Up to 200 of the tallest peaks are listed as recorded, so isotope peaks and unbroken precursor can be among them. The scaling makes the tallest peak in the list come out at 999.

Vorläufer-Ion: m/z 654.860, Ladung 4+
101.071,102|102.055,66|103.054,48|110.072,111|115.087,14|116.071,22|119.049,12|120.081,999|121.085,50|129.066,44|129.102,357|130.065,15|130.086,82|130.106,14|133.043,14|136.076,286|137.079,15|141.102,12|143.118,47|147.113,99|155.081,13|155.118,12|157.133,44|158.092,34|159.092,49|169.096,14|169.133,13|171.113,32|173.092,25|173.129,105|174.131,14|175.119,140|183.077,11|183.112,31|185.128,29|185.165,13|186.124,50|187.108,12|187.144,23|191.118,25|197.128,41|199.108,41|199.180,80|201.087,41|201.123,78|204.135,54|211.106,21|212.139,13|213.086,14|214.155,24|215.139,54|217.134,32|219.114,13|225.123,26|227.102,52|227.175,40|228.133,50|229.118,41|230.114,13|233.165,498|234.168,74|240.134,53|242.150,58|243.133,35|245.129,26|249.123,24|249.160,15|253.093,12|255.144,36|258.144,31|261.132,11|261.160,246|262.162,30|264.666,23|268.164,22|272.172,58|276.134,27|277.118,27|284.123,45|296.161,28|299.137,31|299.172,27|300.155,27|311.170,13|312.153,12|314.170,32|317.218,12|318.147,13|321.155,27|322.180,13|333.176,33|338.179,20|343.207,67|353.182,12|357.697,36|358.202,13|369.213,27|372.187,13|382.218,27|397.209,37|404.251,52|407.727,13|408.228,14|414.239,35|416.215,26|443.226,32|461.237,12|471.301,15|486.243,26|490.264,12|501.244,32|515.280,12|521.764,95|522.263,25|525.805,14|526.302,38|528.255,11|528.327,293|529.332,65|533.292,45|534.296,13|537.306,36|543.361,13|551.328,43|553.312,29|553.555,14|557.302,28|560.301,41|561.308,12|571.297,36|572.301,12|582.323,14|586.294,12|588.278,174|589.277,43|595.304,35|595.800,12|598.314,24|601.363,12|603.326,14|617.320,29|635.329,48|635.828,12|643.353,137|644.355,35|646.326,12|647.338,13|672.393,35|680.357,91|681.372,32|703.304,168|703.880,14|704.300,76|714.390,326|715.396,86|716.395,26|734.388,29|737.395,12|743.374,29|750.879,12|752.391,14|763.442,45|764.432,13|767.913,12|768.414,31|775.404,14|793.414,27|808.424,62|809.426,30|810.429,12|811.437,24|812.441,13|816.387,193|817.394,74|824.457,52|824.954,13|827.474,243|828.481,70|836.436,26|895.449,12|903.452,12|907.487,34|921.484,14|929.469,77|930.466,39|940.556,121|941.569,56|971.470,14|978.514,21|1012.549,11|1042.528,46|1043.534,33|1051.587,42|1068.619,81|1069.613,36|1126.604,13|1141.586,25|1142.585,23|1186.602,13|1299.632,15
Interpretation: FLFPEGIKAM[+15.9949]VEAVQLIADGKAPR
Chance of being right: 0.90
Chemical formula: C120H194N30O33S | Theoretical neutral mass: 2615.4145 Da | Matched intensity: 51% | Protein: Mitochondrial 10-formyltetrahydrofolate dehydrogenase (ALDH1L2, Q3SY69) | Protein positions: 189-212 | Taxon: Homo sapiens
Matched peaks:
* 101.071 = immonium Q
* 102.055 = immonium E
* 120.081 = immonium F
* 121.085 = immonium F M+1
* 141.102 = internal AP-28
* 143.118 = internal GI-28
* 157.133 = internal IA-28
* 158.092 = y1-17
* 169.096 = internal AP
* 171.113 = internal GI
* 173.092 = internal EA-28
* 175.119 = y1
* 183.077 = internal EA-18
* 185.128 = internal IA
* 186.124 = internal GK
* 199.108 = internal PE-28
* 199.180 = internal LI-28
* 201.087 = internal EA
* 201.123 = internal VE-28
* 211.106 = internal VE-18
* 214.155 = internal QL-28
* 217.134 = internal FP-28
* 227.102 = internal PE
* 227.175 = internal LI
* 228.133 = internal VQ
* 229.118 = internal VE
* 233.165 = a2
* 234.168 = a2 M+1
* 242.150 = internal QL
* 245.129 = internal FP
* 255.144 = y2-17
* 261.160 = b2
* 262.162 = b2 M+1
* 264.666 = y5^2
* 272.172 = y2
* 284.123 = internal PEG
* 299.172 = internal AVQ
* 300.155 = internal EGI
* 318.147 = internal AM[+15.9949]V
* 322.180 = y6^2
* 343.207 = y3
* 357.697 = y7^2
* 358.202 = y7^2 M+1
* 372.187 = internal ADGK
* 397.209 = internal PEGI
* 408.228 = b3
* 414.239 = y8^2
* 471.301 = y4
* 525.805 = y10-18^2
* 526.302 = y10-17^2
* 528.327 = y5
* 529.332 = y5 M+1
* 643.353 = y6
* 644.355 = y6 M+1
* 714.390 = y7
* 715.396 = y7 M+1
* 716.395 = y7 M+2
* 827.474 = y8
* 828.481 = y8 M+1
* 940.556 = y9
* 1051.587 = y10-17
* 1068.619 = y10

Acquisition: Sample source (organism): Homo sapiens. Sample details: material: primary fibroblasts; treatment: interleukin 1-beta; extract: cytoplasmic fraction; method: Q Exactive, data-dependent, label-free. The digestion used trypsin. Fragmentation mode: HCD.